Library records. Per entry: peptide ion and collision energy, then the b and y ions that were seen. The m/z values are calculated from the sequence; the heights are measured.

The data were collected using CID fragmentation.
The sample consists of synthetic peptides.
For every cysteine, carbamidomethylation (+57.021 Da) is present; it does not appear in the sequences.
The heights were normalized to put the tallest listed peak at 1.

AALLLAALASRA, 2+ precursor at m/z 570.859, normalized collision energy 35
246.156|0.02[y(2)] 333.188|0.02[y(3)] 404.225|0.02[y(4)] 482.334|0.01[b(5)] 517.309|1.00[y(5)]
526.335|0.36[b(11)++] 553.371|0.03[b(6)] 737.492|0.02[b(8)] 808.529|0.08[b(9)] 895.561|0.02[b(10)]

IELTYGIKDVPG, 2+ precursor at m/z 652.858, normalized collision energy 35
243.134|0.02[b(2)] 356.218|0.01[b(3)] 457.266|0.02[b(4)] 515.282|0.08[y(5)] 517.282|0.02[b(9)++]
531.795|0.02[y(10)++] 566.816|0.04[b(10)++] 596.316|0.07[y(11)++] 615.342|0.08[b(11)++] 620.329|0.04[b(5)]
628.366|0.02[y(6)] 677.350|0.01[b(6)] 685.388|0.08[y(7)] 790.435|0.05[b(7)] 848.451|0.06[y(8)]
949.499|0.04[y(9)] 1033.556|0.03[b(9)] 1062.583|0.05[y(10)] 1132.625|1.00[b(10)]

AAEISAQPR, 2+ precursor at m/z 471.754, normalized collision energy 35
143.081|0.06[b(2)] 175.119|0.04[y(1)] 272.172|1.00[y(2)] 279.653|0.02[y(5)++] 385.208|0.43[b(4)]
400.230|0.62[y(3)] 436.235|0.06[y(8)++] 543.277|0.20[b(6)] 558.299|0.95[y(5)] 671.383|0.86[y(6)]
768.389|0.02[b(8)] 800.426|0.10[y(7)]

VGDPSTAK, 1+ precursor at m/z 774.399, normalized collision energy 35
319.198|0.03[y(3)] 406.230|0.02[y(4)] 456.209|0.02[b(5)] 503.282|1.00[y(5)] 557.257|0.05[b(6)]
618.309|0.02[y(6)] 628.294|0.14[b(7)]

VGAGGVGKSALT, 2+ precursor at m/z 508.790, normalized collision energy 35
157.097|0.05[b(2)] 228.134|0.09[b(3)] 233.150|0.18[y(2)] 285.156|0.09[b(4)] 313.685|0.04[b(8)++]
342.177|0.19[b(5)] 391.219|0.05[y(4)] 392.719|0.26[b(10)++] 395.227|0.28[y(9)++] 430.745|0.42[y(10)++]
441.246|0.88[b(6)] 449.261|1.00[b(11)++] 459.256|0.12[y(11)++] 498.267|0.07[b(7)] 519.314|0.07[y(5)]
576.335|1.00[y(6)] 626.362|0.18[b(8)] 675.404|0.18[y(7)] 713.394|0.07[b(9)] 732.425|0.19[y(8)]
784.431|0.88[b(10)] 789.446|0.25[y(9)] 860.484|0.09[y(10)] 897.515|0.89[b(11)] 917.505|0.07[y(11)]

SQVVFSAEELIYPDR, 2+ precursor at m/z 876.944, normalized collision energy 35
315.166|0.03[b(3)] 387.199|0.25[y(3)] 414.235|0.03[b(4)] 517.761|0.02[y(8)++] 550.262|1.00[y(4)]
553.280|0.02[y(9)++] 561.303|0.03[b(5)] 596.796|0.01[y(10)++] 648.335|0.04[b(6)] 663.346|0.15[y(5)]
670.330|0.02[y(11)++] 719.372|0.03[b(7)] 719.864|0.02[y(12)++] 769.398|0.02[y(13)++] 776.430|0.07[y(6)]
833.428|0.04[y(14)++] 848.415|0.11[b(8)] 905.473|0.06[y(7)] 977.457|0.04[b(9)] 1034.515|0.08[y(8)]
1090.542|0.16[b(10)] 1105.552|0.06[y(9)] 1192.584|0.12[y(10)] 1203.626|0.71[b(11)] 1339.653|0.10[y(11)]
1366.689|0.27[b(12)] 1438.721|0.04[y(12)] 1463.742|0.01[b(13)] 1537.790|0.02[y(13)] 1578.769|0.02[b(14)]

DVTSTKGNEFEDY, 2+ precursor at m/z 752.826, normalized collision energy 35
215.103|0.01[b(2)] 297.108|0.31[y(2)] 316.150|0.09[b(3)] 316.666|0.01[b(6)++] 403.182|0.02[b(4)]
426.151|0.12[y(3)] 466.720|0.02[b(9)++] 504.230|0.07[b(5)] 540.254|0.04[b(10)++] 573.219|0.49[y(4)]
595.254|0.08[y(10)++] 604.775|0.18[b(11)++] 632.325|0.13[b(6)] 645.778|1.00[y(11)++] 662.289|0.89[b(12)++]
689.346|0.07[b(7)] 695.312|0.41[y(12)++] 702.262|0.13[y(5)] 803.389|0.16[b(8)] 816.305|0.02[y(6)]
873.326|0.25[y(7)] 932.432|0.83[b(9)] 1001.421|0.13[y(8)] 1079.500|0.48[b(10)] 1102.469|0.13[y(9)]
1189.501|0.18[y(10)] 1208.543|0.76[b(11)] 1290.548|0.15[y(11)] 1323.570|0.16[b(12)]

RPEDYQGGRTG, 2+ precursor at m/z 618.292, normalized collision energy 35
254.161|0.09[b(2)] 383.204|0.06[b(3)] 390.210|0.02[y(4)] 423.691|0.02[b(7)++] 447.231|0.03[y(5)]
452.201|0.01[b(8)++] 498.231|0.68[b(4)] 530.252|0.25[b(9)++] 540.241|0.08[y(10)++] 575.290|0.06[y(6)]
580.776|0.07[b(10)++] 661.294|0.04[b(5)] 738.353|1.00[y(7)] 789.353|0.10[b(6)] 846.374|0.05[b(7)]
853.380|0.16[y(8)] 903.396|0.05[b(8)] 982.422|0.09[y(9)] 1079.475|0.15[y(10)]

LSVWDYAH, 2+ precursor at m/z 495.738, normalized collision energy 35
201.123|0.16[b(2)] 227.114|0.08[y(2)] 253.106|0.05[y(4)++] 300.192|0.05[b(3)] 346.145|0.42[y(5)++]
390.177|0.11[y(3)] 395.680|0.68[y(6)++] 439.196|0.11[y(7)++] 486.271|0.58[b(4)] 505.204|0.24[y(4)]
601.298|0.11[b(5)] 691.283|1.00[y(5)] 790.352|0.58[y(6)] 877.384|0.18[y(7)]